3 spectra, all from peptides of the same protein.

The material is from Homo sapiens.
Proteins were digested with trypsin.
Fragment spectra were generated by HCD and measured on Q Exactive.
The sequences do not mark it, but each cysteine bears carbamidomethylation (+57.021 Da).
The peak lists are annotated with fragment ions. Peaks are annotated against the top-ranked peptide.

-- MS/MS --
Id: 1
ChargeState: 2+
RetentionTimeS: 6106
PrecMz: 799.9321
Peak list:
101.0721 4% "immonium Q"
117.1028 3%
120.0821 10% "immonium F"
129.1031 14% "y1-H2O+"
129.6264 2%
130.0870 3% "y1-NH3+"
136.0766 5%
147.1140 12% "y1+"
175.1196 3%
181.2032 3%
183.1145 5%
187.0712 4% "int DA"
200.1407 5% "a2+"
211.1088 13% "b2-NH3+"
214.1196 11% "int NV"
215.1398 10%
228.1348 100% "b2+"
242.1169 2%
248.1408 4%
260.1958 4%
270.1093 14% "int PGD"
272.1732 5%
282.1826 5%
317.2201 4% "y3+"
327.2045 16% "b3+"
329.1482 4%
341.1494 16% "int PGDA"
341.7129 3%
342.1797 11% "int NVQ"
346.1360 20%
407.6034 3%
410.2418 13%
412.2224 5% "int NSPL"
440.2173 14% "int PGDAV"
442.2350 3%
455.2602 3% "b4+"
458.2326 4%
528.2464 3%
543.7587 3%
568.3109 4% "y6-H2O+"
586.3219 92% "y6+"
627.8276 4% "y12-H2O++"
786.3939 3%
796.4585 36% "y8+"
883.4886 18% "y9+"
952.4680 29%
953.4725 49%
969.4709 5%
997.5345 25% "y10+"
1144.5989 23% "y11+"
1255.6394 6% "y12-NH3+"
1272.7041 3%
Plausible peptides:
1. LNVQFNSPLPGDAVK	99%

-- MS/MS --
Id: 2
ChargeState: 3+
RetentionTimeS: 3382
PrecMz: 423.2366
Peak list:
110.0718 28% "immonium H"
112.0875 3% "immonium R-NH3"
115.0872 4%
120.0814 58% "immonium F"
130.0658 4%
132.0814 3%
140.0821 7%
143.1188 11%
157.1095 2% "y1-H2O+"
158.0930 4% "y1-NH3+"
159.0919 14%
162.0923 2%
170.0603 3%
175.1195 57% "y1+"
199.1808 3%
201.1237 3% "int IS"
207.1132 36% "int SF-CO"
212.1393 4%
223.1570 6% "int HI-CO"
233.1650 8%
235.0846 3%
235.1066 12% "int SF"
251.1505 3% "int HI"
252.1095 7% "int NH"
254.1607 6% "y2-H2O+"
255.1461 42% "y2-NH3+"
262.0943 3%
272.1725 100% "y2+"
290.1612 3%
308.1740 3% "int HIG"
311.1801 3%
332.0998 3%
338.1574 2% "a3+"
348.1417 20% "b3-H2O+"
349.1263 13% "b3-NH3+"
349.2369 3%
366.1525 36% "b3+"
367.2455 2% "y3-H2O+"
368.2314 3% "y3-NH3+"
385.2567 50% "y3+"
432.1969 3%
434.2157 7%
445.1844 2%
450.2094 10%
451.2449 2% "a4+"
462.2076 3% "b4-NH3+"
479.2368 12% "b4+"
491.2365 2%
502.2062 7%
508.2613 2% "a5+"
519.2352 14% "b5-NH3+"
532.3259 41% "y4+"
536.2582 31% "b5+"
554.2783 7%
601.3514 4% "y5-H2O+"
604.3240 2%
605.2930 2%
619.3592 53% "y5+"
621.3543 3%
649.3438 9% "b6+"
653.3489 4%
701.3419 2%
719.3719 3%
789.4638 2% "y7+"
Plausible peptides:
1. NNHIGISFIPR	98%

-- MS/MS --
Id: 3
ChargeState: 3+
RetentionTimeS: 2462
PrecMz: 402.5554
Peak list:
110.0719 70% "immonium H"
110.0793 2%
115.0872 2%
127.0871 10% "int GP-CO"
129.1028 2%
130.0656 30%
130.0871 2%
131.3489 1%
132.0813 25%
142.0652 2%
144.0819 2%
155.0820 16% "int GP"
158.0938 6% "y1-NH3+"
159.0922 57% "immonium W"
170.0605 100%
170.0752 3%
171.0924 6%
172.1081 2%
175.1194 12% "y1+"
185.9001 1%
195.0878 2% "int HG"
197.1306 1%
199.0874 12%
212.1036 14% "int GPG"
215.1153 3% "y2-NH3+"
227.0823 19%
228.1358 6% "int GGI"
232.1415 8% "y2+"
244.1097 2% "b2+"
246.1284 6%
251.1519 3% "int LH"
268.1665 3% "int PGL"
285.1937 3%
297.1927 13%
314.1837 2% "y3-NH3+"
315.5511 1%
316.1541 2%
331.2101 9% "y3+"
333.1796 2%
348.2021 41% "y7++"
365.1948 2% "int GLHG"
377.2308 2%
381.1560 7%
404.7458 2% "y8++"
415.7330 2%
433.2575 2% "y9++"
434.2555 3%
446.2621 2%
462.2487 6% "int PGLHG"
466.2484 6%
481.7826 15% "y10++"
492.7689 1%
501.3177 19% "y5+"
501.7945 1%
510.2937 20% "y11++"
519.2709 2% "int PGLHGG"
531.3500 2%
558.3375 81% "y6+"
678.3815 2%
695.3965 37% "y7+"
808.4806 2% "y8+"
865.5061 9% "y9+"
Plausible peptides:
1. WGPGLHGGIVGR	99%

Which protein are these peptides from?
Filamin-B (FLNB, O75369).